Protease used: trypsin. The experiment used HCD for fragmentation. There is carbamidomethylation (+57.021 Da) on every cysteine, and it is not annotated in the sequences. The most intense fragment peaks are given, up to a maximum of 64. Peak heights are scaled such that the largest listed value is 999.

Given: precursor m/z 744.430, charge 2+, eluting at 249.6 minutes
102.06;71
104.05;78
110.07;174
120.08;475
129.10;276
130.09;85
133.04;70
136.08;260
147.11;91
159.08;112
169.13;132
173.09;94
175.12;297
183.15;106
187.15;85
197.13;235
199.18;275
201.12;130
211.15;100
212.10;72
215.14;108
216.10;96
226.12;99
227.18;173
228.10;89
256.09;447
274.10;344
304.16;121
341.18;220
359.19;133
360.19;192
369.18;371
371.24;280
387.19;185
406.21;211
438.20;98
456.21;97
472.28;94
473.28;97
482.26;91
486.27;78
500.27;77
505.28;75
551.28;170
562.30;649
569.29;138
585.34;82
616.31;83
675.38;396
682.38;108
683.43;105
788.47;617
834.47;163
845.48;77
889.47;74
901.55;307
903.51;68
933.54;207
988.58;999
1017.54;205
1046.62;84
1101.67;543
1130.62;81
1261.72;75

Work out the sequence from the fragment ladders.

Precursor neutral mass is 1486.845 Da (m/z 744.430, charge state 2+).

y series, C-terminal residue first, counted from water plus a proton (19.018):
y1 175.12: +156.10 = R
y? 406.21: +231.09 = a gap that this step does not resolve
y? 505.28: +99.07 = V
y? 562.30: +57.02 = G
y? 675.38: +113.08 = L/I
y? 788.47: +113.09 = L/I
y? 901.55: +113.08 = L/I
y? 988.58: +87.03 = S
y? 1101.67: +113.09 = L/I
The whole peptide (MH+) lies 386.18 above the last y ion, matching a gap that this step does not resolve

The b ladder begins at 1.007 (a proton) and is read from the N-terminus:
b? 274.10: +273.09 = possibly S + W (order not shown)
b? 387.19: +113.09 = L/I
b? 500.27: +113.08 = L/I

These steps get as far as [273.09 Da]LLSLLLGV[231.09 Da]R, leaving the gaps open. Any L could be I.

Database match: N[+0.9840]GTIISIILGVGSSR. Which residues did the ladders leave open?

N[+0.9840]GT weighs 273.096, for the gap of 273.09.
GSS weighs 231.086, for the gap of 231.09.
Calculated mass 1486.836 Da; observed 1486.845 Da.

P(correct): 0.99
Peaks accounted for: y1 +R at 175.12, y4 +GSS at 406.21, y5 +V at 505.28, y6 +G at 562.30, y7 +L at 675.38, y8 +I at 788.47, y9 +I at 901.55, y10 +S at 988.58, y11 +I at 1101.67, b3 +N[+0.9840]GT at 274.10, b4 +I at 387.19, b5 +I at 500.27, b3-H2O at 256.09, b4-H2O at 369.18, b5-H2O at 482.26, b6-H2O at 569.29, b7-H2O at 682.38, a4 at 359.19, a5 at 472.28, int GT at 159.08, int TI-CO at 187.15, int TI-H2O at 197.13, int II-CO at 199.18, int IS at 201.12, int TI at 215.14, int II at 227.18